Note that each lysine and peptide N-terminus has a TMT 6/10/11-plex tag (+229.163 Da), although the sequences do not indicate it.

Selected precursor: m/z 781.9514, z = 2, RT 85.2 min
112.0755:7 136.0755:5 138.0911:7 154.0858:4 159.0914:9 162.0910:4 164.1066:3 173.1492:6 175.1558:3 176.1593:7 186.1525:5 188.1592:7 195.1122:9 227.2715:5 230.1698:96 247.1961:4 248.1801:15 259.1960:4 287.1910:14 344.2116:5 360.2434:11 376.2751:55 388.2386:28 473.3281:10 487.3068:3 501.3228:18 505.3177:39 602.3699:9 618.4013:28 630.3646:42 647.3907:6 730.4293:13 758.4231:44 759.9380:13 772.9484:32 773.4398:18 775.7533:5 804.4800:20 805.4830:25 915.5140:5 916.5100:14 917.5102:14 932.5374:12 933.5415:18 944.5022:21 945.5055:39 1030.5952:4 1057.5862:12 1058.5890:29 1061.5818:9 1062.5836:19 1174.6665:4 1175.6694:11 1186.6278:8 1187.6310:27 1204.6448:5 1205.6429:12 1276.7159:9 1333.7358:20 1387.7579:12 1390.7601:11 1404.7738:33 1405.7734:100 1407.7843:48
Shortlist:
1) GTLEQWIEK isolated at M+1 | very likely
Modifications: only the fixed ones
Formula: C66[13C]8H118N14[15N]2O20
Theoretical neutral mass: 1560.8917 Da
Explained intensity: 63%
Protein: Interferon-induced, double-stranded RNA-activated protein kinase (EIF2AK2, P19525)
Position in protein: 372-380
Protein's organism: Homo sapiens
Neutral mass: 1561.888 Da (M+1 peak)
Order not fixed by the main ion series: none
Assigned peaks:
- 159.0914: imm. W
- 230.1698: tag ion
- 259.1960: a1
- 287.1910: b1
- 360.2434: a2
- 376.2751: y1
- 388.2386: b2
- 473.3281: a3
- 487.3068: y2-18
- 501.3228: b3
- 505.3177: y2
- 602.3699: a4
- 618.4013: y3
- 630.3646: b4
- 730.4293: a5
- 758.4231: b5
- 804.4800: y4
- 805.4830: y4 iso1
- 915.5140: y5-17
- 916.5100: a6
- 917.5102: a6 iso1
- 932.5374: y5
- 933.5415: y5 iso1
- 944.5022: b6
- 945.5055: b6 iso1
- 1057.5862: b7
- 1058.5890: b7 iso1
- 1061.5818: y6
- 1062.5836: y6 iso1
- 1174.6665: y7
- 1175.6694: y7 iso1
- 1186.6278: b8
- 1187.6310: b8 iso1

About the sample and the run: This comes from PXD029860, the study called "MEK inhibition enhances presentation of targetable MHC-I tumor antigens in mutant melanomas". The sample originates from Homo sapiens. Sample conditions: strain: SK-MEL-28; material: melanoma cells. Proteins were digested with trypsin. The instrument was Orbitrap Exploris 480, and the fragmentation method was HCD.